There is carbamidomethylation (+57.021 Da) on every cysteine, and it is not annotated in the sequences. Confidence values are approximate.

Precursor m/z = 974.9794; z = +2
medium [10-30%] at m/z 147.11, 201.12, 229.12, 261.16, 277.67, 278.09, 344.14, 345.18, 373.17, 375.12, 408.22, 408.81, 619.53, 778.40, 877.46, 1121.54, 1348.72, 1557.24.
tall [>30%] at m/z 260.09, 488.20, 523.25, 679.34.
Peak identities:
260.09: b3
488.20: b5
679.34: y7
523.25: y5
408.22: y4
778.40: y8
261.16: y3
201.12: DI-28 internal
345.18: a4
373.17: b4
1121.54: y11
229.12: DI internal
147.11: y1
344.14: DID internal
Interpretation: SGDIDIVQDEVVGVDFGGK (confidence 0.99)
Intensity explained: 82%
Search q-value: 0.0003
Protein match: Rieske domain-containing protein (SMACR_09295, A0A8S9A1D5)
Residues: 250-268
Organism: Sordaria macrospora
Order not fixed by the main ion series: S1-D3, I6-Q8, D9-V11, G13-V14

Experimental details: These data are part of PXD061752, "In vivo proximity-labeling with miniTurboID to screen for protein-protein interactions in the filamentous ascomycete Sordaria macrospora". Sample species: Sordaria macrospora. Sample details: material: mycelium, biotin affinity-enriched proteins; medium: Biomalt maize medium. Proteins were digested with trypsin. The mass spectrometer used for acquisition was Q Exactive HF. Processing: isotope clusters collapsed and converted to charge 1; other peaks left as measured.